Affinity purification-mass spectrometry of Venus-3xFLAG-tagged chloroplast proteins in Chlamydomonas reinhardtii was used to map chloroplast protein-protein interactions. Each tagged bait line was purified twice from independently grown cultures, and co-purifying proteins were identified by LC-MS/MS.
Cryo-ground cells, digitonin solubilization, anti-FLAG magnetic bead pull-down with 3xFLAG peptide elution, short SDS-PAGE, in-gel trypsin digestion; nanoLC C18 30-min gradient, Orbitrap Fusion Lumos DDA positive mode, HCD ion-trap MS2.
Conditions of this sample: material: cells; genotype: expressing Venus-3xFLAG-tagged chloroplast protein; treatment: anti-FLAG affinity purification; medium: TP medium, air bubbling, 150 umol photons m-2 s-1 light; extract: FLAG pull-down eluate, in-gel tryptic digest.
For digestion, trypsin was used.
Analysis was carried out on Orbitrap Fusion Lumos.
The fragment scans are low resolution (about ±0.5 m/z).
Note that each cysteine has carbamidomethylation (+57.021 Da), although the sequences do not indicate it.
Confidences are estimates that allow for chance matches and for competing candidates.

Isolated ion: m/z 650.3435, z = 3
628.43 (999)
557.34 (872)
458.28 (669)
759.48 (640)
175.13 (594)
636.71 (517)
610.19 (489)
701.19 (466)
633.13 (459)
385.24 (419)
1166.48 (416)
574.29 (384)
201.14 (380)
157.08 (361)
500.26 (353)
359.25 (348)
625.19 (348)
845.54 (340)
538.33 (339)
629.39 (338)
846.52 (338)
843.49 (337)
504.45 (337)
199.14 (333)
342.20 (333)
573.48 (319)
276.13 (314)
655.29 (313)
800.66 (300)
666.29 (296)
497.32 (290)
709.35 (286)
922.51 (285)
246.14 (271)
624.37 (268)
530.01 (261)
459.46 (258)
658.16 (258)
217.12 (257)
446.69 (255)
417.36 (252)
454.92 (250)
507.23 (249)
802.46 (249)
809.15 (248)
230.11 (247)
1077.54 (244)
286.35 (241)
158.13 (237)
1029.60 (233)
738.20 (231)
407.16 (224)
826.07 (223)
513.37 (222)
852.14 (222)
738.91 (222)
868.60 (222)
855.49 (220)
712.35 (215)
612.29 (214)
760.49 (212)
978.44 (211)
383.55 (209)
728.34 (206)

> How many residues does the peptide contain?
Residues: 19.

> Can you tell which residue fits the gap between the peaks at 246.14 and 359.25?
Delta = 113.11; match: leucine or isoleucine (L/I) (residue mass 113.08).

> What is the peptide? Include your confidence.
{"ALAAGLQSAEDYMAVVLAR": "99%"}

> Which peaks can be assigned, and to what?
y6 (628.43) | y5 (557.34) | y4 (458.28) | y7 (759.48) | y1 (175.13) | y10 (1166.48) | a2 or y1-H2O (157.08) | y3 (359.25) | y6 isotope (629.39) | b17-H2O^2+ (843.49) | b6 (497.32) | y8 (922.51) | y2 (246.14) | y4 isotope (459.46) | b8 (712.35) | y7 isotope (760.49)

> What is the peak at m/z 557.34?
m/z 557.34 corresponds to y5, i.e. the last 5 residues (VVLAR), charge 1+.

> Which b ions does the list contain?
b6 and b8.